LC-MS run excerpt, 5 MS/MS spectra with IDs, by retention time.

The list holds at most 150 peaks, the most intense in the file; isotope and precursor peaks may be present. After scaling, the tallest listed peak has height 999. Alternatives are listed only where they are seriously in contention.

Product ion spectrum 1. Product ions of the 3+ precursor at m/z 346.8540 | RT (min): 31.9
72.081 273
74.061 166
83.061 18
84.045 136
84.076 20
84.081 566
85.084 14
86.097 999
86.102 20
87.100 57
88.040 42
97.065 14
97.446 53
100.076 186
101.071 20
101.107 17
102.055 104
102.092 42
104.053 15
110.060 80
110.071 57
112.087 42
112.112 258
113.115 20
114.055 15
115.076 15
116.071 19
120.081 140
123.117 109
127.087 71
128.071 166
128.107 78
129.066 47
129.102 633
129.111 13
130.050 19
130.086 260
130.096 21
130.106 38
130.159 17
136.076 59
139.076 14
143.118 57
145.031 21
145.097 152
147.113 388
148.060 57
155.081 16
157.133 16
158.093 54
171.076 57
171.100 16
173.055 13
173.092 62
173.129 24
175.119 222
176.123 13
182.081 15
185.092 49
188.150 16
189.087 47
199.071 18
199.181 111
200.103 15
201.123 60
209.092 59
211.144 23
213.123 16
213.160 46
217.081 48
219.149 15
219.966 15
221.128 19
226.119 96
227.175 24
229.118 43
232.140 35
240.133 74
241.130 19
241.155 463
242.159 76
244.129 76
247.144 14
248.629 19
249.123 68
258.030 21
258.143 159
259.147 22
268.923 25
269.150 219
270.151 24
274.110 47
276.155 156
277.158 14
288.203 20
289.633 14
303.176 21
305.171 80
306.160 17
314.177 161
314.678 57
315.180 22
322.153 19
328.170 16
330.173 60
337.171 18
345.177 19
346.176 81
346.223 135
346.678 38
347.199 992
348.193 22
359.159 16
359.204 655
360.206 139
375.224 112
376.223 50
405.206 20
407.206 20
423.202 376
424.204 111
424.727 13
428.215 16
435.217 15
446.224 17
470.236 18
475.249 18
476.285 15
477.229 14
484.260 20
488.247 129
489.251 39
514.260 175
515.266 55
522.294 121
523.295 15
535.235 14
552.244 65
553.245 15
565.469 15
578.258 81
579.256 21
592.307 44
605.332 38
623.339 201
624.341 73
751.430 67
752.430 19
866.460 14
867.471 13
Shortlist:
#1 ATDKTFVEK | 0.99
Cleavages seen: 8 of 8; Observed mass: 1037.540 Da
Annotation: y1 at 147.113; y1^2 at 74.061; y2 at 276.155; y3 at 375.224; y4 at 522.294; y5 at 623.339; y6 at 751.430; y7 at 866.460; y8^2 at 484.260; b2 at 173.092; y1-18 at 129.102; y1-17 at 130.086; y2-18 at 258.143; y5-18 at 605.332; y7-18^2 at 424.727; y8-18^2 at 475.249; b2-18 at 155.081; a2 at 145.097; int. TDK at 345.177; int. TFV at 348.193; int. TDKT at 446.224; int. KTFV at 476.285; imm V at 72.081; imm E-18 at 84.045; imm K-17 at 84.081; imm D at 88.040; imm K at 101.107; imm E at 102.055; imm F at 120.081; imm K-17 iso1 at 85.084; y2-18 iso1 at 259.147; y2 iso1 at 277.158; y4 iso1 at 523.295; y5 iso1 at 624.341; y6 iso1 at 752.430; y7 iso1 at 867.471

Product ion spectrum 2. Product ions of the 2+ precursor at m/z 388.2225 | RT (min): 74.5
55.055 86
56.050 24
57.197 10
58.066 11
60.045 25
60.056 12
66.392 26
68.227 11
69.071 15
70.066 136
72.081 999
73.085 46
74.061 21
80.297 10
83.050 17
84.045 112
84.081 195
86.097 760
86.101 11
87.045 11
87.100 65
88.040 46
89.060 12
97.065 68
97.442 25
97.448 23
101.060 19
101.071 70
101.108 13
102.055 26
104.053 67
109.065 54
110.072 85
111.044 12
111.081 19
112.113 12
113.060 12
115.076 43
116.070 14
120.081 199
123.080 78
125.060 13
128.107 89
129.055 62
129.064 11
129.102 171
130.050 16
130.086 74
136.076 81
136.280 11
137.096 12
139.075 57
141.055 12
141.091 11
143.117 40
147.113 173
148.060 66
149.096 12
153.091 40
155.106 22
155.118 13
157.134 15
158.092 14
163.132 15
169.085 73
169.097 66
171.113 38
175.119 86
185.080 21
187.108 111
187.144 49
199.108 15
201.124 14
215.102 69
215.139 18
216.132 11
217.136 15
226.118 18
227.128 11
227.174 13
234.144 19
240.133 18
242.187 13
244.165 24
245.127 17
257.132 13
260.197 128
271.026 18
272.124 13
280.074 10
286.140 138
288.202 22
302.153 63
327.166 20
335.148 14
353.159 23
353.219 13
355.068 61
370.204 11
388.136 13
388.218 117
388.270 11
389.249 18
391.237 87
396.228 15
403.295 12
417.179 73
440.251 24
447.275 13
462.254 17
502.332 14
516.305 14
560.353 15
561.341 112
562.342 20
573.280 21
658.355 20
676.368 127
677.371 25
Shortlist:
#1 VDGLMLK | 0.98
Cleavages seen: 6 of 6; Observed mass: 774.430 Da
Annotation: y1 at 147.113; y2 at 260.197; y3 at 391.237; y5 at 561.341; y6 at 676.368; b2 at 215.102; b3 at 272.124; y1-18 at 129.102; y1-17 at 130.086; y2-18 at 242.187; y6-18 at 658.355; a2 at 187.108; int. GL-28 at 143.117; int. GL at 171.113; int. DGL at 286.140; int. GLM at 302.153; int. DGLM at 417.179; imm V at 72.081; imm K-17 at 84.081; imm L/I at 86.097; imm D at 88.040; imm K at 101.108; imm M at 104.053; imm V iso1 at 73.085; imm L/I iso1 at 87.100; y5 iso1 at 562.342; y6 iso1 at 677.371

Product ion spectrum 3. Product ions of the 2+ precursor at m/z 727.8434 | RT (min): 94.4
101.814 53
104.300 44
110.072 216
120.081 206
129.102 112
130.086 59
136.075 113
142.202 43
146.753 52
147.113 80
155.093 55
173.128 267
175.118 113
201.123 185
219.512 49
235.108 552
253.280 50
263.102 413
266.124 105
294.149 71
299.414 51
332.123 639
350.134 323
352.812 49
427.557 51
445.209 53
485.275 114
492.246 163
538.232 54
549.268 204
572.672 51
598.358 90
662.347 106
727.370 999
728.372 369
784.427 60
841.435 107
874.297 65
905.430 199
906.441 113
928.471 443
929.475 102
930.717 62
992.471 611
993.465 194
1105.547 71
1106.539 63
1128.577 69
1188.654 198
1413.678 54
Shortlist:
#1 DFSISGGELGPTM[Oxidation]K | 0.99
Cleavages seen: 9 of 13; Observed mass: 1453.672 Da
Annotation: y1 at 147.113; y2 at 294.149; y4 at 492.246; y5 at 549.268; y6 at 662.347; y9 at 905.430; y10 at 992.471; y11 at 1105.547; b2 at 263.102; b3 at 350.134; y1-18 at 129.102; y1-17 at 130.086; y6-64 at 598.358; y9-64 at 841.435; y10-64 at 928.471; b3-18 at 332.123; b4-18 at 445.209; a2 at 235.108; int. SI-28 at 173.128; int. SI at 201.123; imm F at 120.081; y9 iso1 at 906.441; y10-64 iso1 at 929.475

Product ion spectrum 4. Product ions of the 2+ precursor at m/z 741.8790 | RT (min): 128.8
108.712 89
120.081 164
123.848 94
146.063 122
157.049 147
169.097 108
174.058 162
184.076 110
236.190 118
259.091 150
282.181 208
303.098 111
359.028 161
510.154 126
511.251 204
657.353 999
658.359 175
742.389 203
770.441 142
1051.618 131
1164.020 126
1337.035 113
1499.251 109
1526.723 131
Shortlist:
#1 [Acetyl]-MEEPALLPGENIK | 0.90
Cleavages seen: 5 of 12; Observed mass: 1481.743 Da
Annotation: y6 at 657.353; y7 at 770.441; y10 at 1051.618; b1 at 174.058; b2 at 303.098; a1 at 146.063; int. PA at 169.097; int. EE at 259.091; int. PAL at 282.181; int. PGENI at 511.251; y6 iso1 at 658.359

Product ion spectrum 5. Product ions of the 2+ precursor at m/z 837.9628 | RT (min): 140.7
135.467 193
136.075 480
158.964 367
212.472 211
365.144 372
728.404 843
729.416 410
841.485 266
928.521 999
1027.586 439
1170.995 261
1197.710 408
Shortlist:
#1 NSYLGLVSLPAASVAGR | 0.90
Cleavages seen: 5 of 16; Observed mass: 1673.911 Da
Annotation: y8 at 728.404; y9 at 841.485; y10 at 928.521; y11 at 1027.586; b3 at 365.144; imm Y at 136.075

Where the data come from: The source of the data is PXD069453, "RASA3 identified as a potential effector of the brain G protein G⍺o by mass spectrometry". The material is from Mus musculus. Digestion enzyme: trypsin. Spectra were recorded on Q Exactive Plus using HCD fragmentation.